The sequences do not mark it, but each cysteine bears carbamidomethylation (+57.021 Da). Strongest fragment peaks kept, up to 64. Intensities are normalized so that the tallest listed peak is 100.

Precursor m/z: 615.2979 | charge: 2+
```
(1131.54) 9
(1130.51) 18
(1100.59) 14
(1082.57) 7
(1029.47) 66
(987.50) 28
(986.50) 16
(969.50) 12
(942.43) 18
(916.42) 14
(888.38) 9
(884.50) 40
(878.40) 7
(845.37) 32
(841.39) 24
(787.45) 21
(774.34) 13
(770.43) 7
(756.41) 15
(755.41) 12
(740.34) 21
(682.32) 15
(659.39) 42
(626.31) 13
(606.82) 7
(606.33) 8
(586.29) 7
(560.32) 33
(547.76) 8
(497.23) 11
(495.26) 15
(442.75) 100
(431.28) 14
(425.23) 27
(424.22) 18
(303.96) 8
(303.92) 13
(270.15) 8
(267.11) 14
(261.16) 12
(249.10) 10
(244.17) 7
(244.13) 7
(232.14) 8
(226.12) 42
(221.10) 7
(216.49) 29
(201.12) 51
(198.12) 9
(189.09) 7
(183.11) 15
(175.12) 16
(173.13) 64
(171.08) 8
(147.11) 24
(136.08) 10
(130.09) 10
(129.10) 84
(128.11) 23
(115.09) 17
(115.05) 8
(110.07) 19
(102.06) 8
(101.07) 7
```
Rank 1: VTSTTNMAYNK
ID confidence: 99%
Formula: C51H84N14O19S; Monoisotopic mass: 1228.5758 Da; Intensity explained: 38%; Bonds covered: 10 of 10; Taxon: Mus musculus; Precursor neutral mass: 1228.581 Da; Order taken from the database: none
Peak identities: 129.10 y1-H2O, 1029.47 y9, 173.13 a2, 201.12 b2, 147.11 y1, 841.39 y7, 740.34 y6, 942.43 y8, 424.22 y3, 1130.51 y10, 183.11 b2-H2O, 495.26 y4, 626.31 y5, 261.16 y2, 136.08 imm. Y, 130.09 y1-NH3, 270.15 b3-H2O, 244.13 y2-NH3, 586.29 b6-H2O

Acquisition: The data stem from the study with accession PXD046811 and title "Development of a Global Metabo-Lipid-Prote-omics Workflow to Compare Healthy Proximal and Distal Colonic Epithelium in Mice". Species: Mus musculus. Peptides were generated by digestion with trypsin. Fragment spectra were generated by HCD and measured on Q Exactive HF-X.